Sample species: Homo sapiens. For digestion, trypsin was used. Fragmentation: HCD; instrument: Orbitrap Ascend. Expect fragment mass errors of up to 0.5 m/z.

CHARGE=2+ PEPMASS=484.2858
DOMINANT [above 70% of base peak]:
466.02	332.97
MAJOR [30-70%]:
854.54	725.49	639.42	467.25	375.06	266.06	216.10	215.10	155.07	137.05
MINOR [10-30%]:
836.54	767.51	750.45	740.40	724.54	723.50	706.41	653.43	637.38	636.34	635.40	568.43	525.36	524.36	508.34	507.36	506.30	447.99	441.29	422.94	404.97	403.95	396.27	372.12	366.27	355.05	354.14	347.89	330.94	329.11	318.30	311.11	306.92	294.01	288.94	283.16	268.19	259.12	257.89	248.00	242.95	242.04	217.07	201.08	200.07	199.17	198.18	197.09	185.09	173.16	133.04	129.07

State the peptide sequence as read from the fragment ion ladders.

Precursor record: m/z 484.2858 | charge 2+ | neutral mass 966.557 Da.

Start at 19.018 (water plus a proton) and follow the y series from the C-terminus:
y? 155.07: +136.05 = residues not identified by this step
y? 268.19: +113.12 = L/I
y? 396.27: +128.08 = K/Q
y? 568.43: +172.16 = possibly A + T, or D + G (order not shown)
y? 639.42: +70.99 = A
y? 767.51: +128.09 = K/Q
y? 854.54: +87.03 = S
MH+ exceeds the last y ion by 113.02, corresponding to L/I

These steps get as far as LS(K/Q)A[172.16](K/Q)L[136.05], leaving the gaps open. Read L as L or I.

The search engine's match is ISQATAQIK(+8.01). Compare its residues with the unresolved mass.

172.16 = TA (calculated 172.085)
136.05 = K(+8.01) (calculated 136.109)
Its calculated mass is 966.559 Da, and the precursor gives 966.557.

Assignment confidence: 99%
Fragment matches: {"155.07": "y1", "268.19": "y2", "396.27": "y3", "568.43": "y5", "639.42": "y6", "767.51": "y7", "854.54": "y8", "329.11": "b3", "137.05": "y1-H2O", "750.45": "y7-NH3", "311.11": "b3-H2O", "173.16": "a2"}